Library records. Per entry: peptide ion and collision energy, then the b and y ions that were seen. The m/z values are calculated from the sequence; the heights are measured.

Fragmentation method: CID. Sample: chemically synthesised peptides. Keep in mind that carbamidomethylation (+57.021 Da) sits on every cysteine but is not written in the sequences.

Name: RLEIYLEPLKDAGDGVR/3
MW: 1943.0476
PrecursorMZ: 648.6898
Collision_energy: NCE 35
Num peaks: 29
331.2088 39 y3
394.7369 1 b6^2
399.2350 5 b3
409.2118 12 y8^2
446.2358 2 y4
459.2582 2 b7^2
465.7538 4 y9^2
503.2572 12 y5
512.3191 9 b4
514.2802 47 y10^2
574.2944 33 y6
578.8015 2 y11^2
635.3435 2 y12^2
675.3824 22 b5
685.8876 20 b11^2
689.3213 67 y7
721.4061 5 b12^2
773.4172 4 y14^2
788.4665 26 b6
807.4303 46 b14^2
817.4163 30 y8
837.9385 2 y15^2
885.4753 1 b16^2
894.4805 6 y16^2
917.5091 100 b7
930.5003 7 y9
1027.5531 20 y10
1127.6459 22 b9
1156.5957 1 y11

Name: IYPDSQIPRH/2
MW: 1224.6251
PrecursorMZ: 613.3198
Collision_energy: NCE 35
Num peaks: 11
277.1547 4 b2
369.2063 2 y6^2
409.2306 13 y3
475.2462 100 y8^2
522.3147 4 y4
556.7778 7 y9^2
650.3733 1 y5
737.4053 4 y6
817.4091 5 b7
949.4850 19 y8
1070.5629 1 b9

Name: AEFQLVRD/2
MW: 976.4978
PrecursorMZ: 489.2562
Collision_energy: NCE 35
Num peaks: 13
201.0870 24 b2
290.1459 50 y2
348.1554 10 b3
389.2143 100 y3
422.7374 78 b7^2
453.7376 4 y7^2
476.2140 11 b4
502.2984 28 y4
589.2980 24 b5
630.3569 20 y5
688.3665 30 b6
777.4254 49 y6
844.4676 5 b7

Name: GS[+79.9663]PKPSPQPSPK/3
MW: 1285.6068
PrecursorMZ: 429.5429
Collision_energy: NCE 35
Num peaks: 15
214.6288 34 y4^2
225.0271 22 b2
244.1656 41 y2
317.6335 12 b6^2
327.1845 100 y6^2
331.1976 3 y3
366.1598 12 b7^2
419.2269 28 y8^2
450.1748 6 b4
531.8007 81 y10^2
556.3090 12 y5
634.2596 44 b6
653.3617 6 y6
731.3124 3 b7
859.3710 9 b8

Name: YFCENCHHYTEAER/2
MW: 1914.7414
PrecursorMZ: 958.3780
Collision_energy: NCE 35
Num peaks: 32
304.1616 2 y2
311.1390 2 b2
375.1987 17 y3
471.1697 6 b3
504.2412 8 y4
521.7387 2 y8^2
600.2123 2 b4
601.7540 2 y9^2
605.2889 41 y5
658.7755 11 y10^2
714.2552 11 b5
723.2968 7 y11^2
768.3522 79 y6
771.2823 2 b11^2
803.3121 70 y12^2
806.8008 2 b12^2
871.3221 5 b13^2
874.2858 6 b6
876.8463 24 y13^2
905.4112 100 y7
1011.3447 31 b7
1042.4701 41 y8
1148.4037 42 b8
1202.5007 22 y9
1311.4670 26 b9
1316.5437 23 y10
1412.5146 5 b10
1445.5863 9 y11
1541.5573 13 b11
1605.6169 5 y12
1612.5944 4 b12
1741.6370 12 b13

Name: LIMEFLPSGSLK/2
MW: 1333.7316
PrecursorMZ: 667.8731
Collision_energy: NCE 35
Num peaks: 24
227.1754 13 b2
260.1969 1 y2
347.2289 1 y3
358.2159 5 b3
404.2504 2 y4
424.7475 1 y8^2
487.2585 17 b4
489.2687 3 y9^2
491.2824 3 y5
554.7890 62 y10^2
588.3351 100 y6
611.3311 5 y11^2
634.3269 25 b5
701.4192 40 y7
747.4109 51 b6
844.4637 14 b7
848.4876 48 y8
931.4957 2 b8
977.5302 27 y9
988.5172 1 b9
1075.5492 3 b10
1108.5707 55 y10
1188.6333 2 b11
1221.6548 1 y11

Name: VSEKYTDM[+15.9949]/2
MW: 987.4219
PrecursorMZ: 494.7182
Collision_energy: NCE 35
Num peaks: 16
166.0532 15 y1
187.1077 32 b2
281.0802 24 y2
316.1503 4 b3
382.1279 12 y3
401.6680 3 y6^2
412.1953 5 b7^2
444.2453 10 b4
445.1840 26 y7^2
545.1912 13 y4
607.3086 9 b5
673.2861 30 y5
708.3563 26 b6
802.3287 100 y6
823.3832 38 b7
889.3608 51 y7

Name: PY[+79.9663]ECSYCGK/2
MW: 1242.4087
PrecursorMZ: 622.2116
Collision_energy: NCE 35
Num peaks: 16
204.1343 18 y2
341.0897 72 b2
364.1649 55 y3
452.1704 1 y7^2
470.1323 53 b3
527.2283 33 y4
573.6852 5 y8^2
614.2603 41 y5
630.1630 25 b4
717.1949 19 b5
774.2909 54 y6
880.2583 16 b6
903.3335 100 y7
1040.2889 12 b7
1097.3104 6 b8
1146.3632 43 y8

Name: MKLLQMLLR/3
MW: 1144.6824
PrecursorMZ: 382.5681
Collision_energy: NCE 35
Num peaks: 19
130.5750 3 b2^2
175.1190 6 y1
201.1472 5 y3^2
243.6591 3 b4^2
260.1427 5 b2
266.6674 9 y4^2
288.2030 44 y2
307.6884 29 b5^2
330.6967 10 y5^2
373.2268 40 b3
401.2871 64 y3
429.7506 9 b7^2
443.7808 10 y7^2
486.3109 10 b4
507.8282 100 y8^2
532.3276 71 y4
614.3694 9 b5
660.3862 4 y5
745.4099 6 b6